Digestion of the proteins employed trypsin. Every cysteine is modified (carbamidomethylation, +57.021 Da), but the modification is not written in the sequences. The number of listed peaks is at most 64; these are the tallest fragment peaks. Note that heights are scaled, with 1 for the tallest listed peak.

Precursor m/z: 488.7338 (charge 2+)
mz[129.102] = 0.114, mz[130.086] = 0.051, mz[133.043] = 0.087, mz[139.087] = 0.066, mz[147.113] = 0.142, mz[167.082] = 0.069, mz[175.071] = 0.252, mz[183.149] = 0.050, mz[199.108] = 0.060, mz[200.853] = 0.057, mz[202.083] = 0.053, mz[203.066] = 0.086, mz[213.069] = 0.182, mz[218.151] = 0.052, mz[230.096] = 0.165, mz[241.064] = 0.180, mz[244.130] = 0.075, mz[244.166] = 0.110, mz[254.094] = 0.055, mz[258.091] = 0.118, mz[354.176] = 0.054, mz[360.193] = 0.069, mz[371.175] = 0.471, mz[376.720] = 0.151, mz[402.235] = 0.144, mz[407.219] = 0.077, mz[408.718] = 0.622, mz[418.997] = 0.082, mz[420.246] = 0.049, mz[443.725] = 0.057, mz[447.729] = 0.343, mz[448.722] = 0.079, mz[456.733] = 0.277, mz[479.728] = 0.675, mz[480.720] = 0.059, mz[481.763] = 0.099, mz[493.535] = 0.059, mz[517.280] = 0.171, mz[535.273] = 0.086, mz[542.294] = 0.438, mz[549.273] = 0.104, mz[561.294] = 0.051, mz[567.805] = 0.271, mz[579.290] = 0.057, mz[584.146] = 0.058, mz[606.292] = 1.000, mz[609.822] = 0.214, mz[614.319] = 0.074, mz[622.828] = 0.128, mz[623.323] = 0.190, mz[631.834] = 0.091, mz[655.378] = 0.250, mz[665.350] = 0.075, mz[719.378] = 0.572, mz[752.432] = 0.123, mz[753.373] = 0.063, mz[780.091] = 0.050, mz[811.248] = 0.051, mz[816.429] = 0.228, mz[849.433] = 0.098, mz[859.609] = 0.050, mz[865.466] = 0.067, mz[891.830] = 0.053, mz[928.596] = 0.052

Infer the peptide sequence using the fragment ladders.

Neutral mass 975.453 Da (precursor m/z 488.7338, 2+).

Series: y; read from: C-terminus; start: water plus a proton (19.018):
y1 147.113: +128.095 = K
y2 244.166: +97.053 = P
y4 402.235: +158.069 = a gap consistent with A + S, or G + T
y5 549.273: +147.038 = M(+15.99)
y6 606.292: +57.019 = G
y7 719.378: +113.086 = L/I
y8 816.429: +97.051 = P
MH+ exceeds the last y ion by 160.03, corresponding to C(+57.02)

b ladder (N-terminus first), start = proton (1.007):
b2 258.091: +257.084 = a gap consistent with C(+57.02) + P, or E + Q
b3 371.175: +113.084 = L/I

Result: CPLGM[Oxidation]<158.069>PK, incomplete where a mass is shown. Any L could be I.

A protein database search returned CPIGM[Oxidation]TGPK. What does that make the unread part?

- TG: calculated 158.069, observed 158.069
Total: 975.452 Da calculated, 975.453 Da from the precursor.

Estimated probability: 99%
Ion assignments: y1-H2O+ 129.102; y1-NH3+ 130.086; a1+ 133.043; y1+ 147.113; a2+ 230.096; y2+ 244.166; b2+ 258.091; y7++ 360.193; b3+ 371.175; y8-CH4SO++ 376.720; y4+ 402.235; y8++ 408.718; precursor-CH4SO++ 456.733; precursor-H2O++ 479.728; y6-CH4SO+ 542.294; y5+ 549.273; y6+ 606.292; y7-CH4SO+ 655.378; y7+ 719.378; y8-CH4SO+ 752.432; y8+ 816.429